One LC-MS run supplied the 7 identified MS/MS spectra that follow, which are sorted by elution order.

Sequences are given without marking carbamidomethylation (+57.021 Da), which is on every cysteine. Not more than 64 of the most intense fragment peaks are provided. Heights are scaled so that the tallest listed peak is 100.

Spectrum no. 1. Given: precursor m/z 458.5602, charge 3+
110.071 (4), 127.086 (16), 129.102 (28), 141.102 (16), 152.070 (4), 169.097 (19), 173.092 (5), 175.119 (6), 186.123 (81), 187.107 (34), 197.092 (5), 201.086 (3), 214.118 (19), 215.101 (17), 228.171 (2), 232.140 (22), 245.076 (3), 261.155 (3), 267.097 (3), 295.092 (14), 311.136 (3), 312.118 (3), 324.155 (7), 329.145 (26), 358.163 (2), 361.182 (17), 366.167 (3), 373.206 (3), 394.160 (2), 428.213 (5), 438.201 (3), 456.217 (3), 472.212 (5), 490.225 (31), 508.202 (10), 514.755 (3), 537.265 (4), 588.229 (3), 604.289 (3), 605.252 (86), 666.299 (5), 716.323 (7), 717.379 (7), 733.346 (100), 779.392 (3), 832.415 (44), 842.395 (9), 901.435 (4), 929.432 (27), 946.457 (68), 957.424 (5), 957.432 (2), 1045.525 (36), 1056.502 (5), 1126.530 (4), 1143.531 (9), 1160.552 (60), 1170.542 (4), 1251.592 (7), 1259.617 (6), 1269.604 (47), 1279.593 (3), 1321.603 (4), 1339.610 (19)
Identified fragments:
175.12  y1 +R
232.14  y2 +G
361.18  y3 +E
490.23  y4 +E
605.25  y5 +D
733.35  y6 +K
832.42  y7 +V
946.46  y8 +N
1045.53  y9 +V
1160.55  y10 +D
1259.62  y11 +V
214.12  b2 +NV
329.15  b3 +D
428.21  b4 +V
472.21  y4-H2O
588.23  y5-NH3
716.32  y6-NH3
929.43  y8-NH3
514.76  y9-NH3(2+)
1143.53  y10-NH3
197.09  b2-NH3
311.14  b3-H2O
312.12  b3-NH3
186.12  a2
187.11  int. VD-CO
215.10  int. VD
228.17  int. VK
245.08  int. DE
Sequences that fit: {"NVDVNVKDEEGR": 0.99}

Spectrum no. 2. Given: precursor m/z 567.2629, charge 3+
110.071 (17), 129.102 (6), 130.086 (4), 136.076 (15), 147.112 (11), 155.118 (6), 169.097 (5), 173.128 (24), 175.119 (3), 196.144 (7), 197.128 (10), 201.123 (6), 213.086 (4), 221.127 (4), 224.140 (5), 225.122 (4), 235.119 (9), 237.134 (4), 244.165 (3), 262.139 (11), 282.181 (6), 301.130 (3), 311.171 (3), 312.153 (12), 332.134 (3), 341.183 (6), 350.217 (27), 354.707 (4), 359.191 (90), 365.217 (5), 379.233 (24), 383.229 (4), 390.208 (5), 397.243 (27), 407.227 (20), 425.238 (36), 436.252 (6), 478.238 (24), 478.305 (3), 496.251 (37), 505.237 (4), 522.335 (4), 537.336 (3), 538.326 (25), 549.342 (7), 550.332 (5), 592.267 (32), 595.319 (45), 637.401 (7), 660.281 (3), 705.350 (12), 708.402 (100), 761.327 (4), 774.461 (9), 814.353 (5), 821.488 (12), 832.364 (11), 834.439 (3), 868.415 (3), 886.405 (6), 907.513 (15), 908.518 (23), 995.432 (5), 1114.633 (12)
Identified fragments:
175.12  y1 +R
390.21  y3 +NT
505.24  y4 +D
592.27  y5 +S
705.35  y6 +L
868.42  y7 +Y
660.28  b5
761.33  b6 +T
832.36  b7 +A
995.43  b8 +Y
814.35  b7-H2O
110.07  imm H
136.08  imm Y
Sequences that fit: {"MVEHYTAYLSDNTR": 0.90}

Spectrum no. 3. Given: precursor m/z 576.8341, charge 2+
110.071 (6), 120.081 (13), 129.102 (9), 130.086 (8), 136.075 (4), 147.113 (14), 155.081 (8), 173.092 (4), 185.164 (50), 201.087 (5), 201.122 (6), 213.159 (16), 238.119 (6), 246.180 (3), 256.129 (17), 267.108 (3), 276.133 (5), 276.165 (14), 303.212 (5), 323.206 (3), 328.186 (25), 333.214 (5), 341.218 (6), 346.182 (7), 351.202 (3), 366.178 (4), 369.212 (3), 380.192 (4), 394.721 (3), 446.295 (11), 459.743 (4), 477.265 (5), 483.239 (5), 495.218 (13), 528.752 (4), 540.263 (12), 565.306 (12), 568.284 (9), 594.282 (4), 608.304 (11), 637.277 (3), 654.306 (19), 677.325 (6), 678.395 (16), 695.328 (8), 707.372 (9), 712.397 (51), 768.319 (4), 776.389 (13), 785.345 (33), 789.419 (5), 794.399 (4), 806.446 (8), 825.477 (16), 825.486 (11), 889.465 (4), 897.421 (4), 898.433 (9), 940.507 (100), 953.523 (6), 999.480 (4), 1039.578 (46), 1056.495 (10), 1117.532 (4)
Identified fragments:
147.11  y1 +K
246.18  y2 +V
333.21  y3 +S
446.30  y4 +L
712.40  y6 +HE
825.49  y7 +I
940.51  y8 +D
1039.58  y9 +V
213.16  b2 +IV
328.19  b3 +D
707.37  b6 +IHE
129.10  y1-H2O
130.09  y1-NH3
185.16  a2
201.12  int. LS
267.11  int. HE
366.18  int. DIH
380.19  int. IHE
495.22  int. DIHE
110.07  imm H
Sequences that fit: {"IVDIHELSVK": 0.99}

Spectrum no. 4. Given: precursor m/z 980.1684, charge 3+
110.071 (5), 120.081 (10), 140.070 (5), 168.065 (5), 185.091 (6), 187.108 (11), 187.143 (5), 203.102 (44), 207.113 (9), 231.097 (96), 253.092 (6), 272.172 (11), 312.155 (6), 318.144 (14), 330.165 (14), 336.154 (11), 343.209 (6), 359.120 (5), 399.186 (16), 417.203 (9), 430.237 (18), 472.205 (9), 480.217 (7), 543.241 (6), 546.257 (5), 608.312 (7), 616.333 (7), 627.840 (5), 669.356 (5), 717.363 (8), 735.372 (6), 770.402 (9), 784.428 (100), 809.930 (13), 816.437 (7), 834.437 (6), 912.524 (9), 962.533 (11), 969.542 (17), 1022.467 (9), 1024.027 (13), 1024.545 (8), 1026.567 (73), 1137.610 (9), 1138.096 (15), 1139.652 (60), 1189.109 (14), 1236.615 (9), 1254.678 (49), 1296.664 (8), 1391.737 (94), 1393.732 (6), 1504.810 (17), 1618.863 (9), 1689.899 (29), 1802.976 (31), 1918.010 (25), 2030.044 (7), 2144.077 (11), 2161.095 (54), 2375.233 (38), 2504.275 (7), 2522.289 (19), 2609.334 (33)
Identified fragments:
272.17  y2 +PR
343.21  y3 +A
430.24  y4 +S
616.33  y6 +SV
784.43  y8 +PA
912.52  y9 +K
969.54  y10 +G
1026.57  y11 +G
1139.65  y12 +I
1254.68  y13 +D
627.84  y13(2+)
1391.74  y14 +H
1504.81  y15 +I
1618.86  y16 +N
809.93  y16(2+)
1689.90  y17 +A
1802.98  y18 +L
1918.01  y19 +D
1024.03  y20(2+) +E
2161.10  y21 +N
2375.23  y23 +TL
2522.29  y24 +F
2609.33  y25 +S
231.10  b2 +TE
330.17  b3 +V
417.20  b4 +S
207.11  y4-NH3(2+)
2030.04  y20-NH3
2144.08  y21-NH3
2504.28  y24-H2O
1296.66  y25-NH3(2+)
312.16  b3-H2O
399.19  b4-H2O
546.26  b5-H2O
203.10  a2
187.11  int. VS
253.09  int. HD
318.14  int. SFT-H2O
336.15  int. SFT
359.12  int. NED
472.21  int. LNED
480.22  int. NIHD
110.07  imm H
120.08  imm F
Sequences that fit: {"TEVSFTLNEDLANIHDIGGKPASVSAPR": 0.99}

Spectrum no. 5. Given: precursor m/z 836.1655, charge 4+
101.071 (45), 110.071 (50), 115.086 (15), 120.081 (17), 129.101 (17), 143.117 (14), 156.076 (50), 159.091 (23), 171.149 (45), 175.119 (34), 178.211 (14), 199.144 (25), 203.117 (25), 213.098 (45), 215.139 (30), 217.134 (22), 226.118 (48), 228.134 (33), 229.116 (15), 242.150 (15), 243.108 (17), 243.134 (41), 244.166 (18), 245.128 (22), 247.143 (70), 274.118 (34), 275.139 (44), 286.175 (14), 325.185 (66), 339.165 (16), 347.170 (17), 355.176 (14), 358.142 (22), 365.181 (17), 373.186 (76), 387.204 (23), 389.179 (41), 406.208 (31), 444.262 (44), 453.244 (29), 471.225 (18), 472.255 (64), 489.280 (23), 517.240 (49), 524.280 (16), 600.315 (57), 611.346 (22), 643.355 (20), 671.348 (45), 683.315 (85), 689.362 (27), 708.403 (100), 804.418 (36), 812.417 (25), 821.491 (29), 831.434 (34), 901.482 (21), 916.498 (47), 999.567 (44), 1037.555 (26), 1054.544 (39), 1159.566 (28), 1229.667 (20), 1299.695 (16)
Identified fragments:
175.12  y1 +R
611.35  y5
708.40  y6 +P
821.49  y7 +L
1037.56  y9 +TD
199.14  b2 +VV
286.18  b3 +S
472.26  b4 +W
171.15  a2
444.26  a4
355.18  int. VSW-H2O
373.19  int. VSW
387.20  int. SWL
101.07  imm Q
110.07  imm H
159.09  imm W
Sequences that fit: {"VVSWLVLAEGAHSDAGSQGTDSHTDLPPPLER": 0.90}

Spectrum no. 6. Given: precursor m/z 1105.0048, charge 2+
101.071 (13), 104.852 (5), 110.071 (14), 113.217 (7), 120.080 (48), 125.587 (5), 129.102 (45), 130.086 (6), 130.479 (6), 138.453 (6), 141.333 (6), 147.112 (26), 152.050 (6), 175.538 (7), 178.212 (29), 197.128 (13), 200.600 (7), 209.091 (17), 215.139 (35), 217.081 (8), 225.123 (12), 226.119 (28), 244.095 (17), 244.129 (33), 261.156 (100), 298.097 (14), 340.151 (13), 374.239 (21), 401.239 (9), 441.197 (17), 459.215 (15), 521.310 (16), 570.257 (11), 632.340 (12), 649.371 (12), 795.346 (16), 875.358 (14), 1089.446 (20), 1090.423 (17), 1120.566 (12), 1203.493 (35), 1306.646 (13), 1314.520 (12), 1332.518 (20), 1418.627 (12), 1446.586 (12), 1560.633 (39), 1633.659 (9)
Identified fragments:
147.11  y1 +K
261.16  y2 +N
374.24  y3 +I
521.31  y4 +F
649.37  y5 +Q
1120.57  y9
1306.65  y10 +W
459.22  b4
1089.45  b8
1203.49  b9 +N
1332.52  b10 +E
1560.63  b12 +LD
129.10  y1-H2O
130.09  y1-NH3
244.13  y2-NH3
632.34  y5-NH3
225.12  b2-H2O
340.15  b3-H2O
441.20  b4-H2O
1314.52  b10-H2O
215.14  a2
217.08  int. DT
244.10  int. NE
298.10  int. CH
101.07  imm Q
110.07  imm H
120.08  imm F
Sequences that fit: {"ELDTFCHWNELDQFINK": 0.99}

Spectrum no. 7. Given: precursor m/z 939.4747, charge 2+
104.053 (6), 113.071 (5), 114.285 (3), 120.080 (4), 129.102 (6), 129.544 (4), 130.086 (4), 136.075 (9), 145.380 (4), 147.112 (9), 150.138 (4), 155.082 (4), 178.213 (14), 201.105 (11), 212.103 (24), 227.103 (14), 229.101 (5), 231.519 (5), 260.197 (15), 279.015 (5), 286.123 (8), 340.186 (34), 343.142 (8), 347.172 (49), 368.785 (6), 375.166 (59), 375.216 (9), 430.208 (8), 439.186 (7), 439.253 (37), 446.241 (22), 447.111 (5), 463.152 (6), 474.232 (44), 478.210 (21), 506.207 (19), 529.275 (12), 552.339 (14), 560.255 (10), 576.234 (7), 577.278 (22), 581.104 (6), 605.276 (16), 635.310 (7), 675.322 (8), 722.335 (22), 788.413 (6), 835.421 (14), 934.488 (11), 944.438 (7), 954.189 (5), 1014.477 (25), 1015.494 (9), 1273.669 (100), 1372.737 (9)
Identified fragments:
147.11  y1 +K
260.20  y2 +I
635.31  y5 +EMD
722.34  y6 +S
835.42  y7 +I
934.49  y8 +V
1273.67  y11 +PEI
1372.74  y12 +V
229.10  b2 +MP
286.12  b3 +G
343.14  b4 +G
506.21  b5 +Y
605.28  b6 +V
944.44  b9 +PEI
129.10  y1-H2O
130.09  y1-NH3
788.41  y14-NH3(2+)
201.11  a2
478.21  a5
577.28  a6
212.10  int. PGG
340.19  int. PEI
375.17  int. PGGY
439.25  int. VPEI
463.15  int. SEMD
474.23  int. PGGYV
552.34  int. PEIVI
104.05  imm M
136.08  imm Y
Sequences that fit: {"MPGGYVPEIVISEMDIK": 0.99}

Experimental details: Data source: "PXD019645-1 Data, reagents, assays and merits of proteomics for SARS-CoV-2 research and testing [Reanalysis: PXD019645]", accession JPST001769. The protease here was trypsin. Spectra from Orbitrap Fusion Lumos.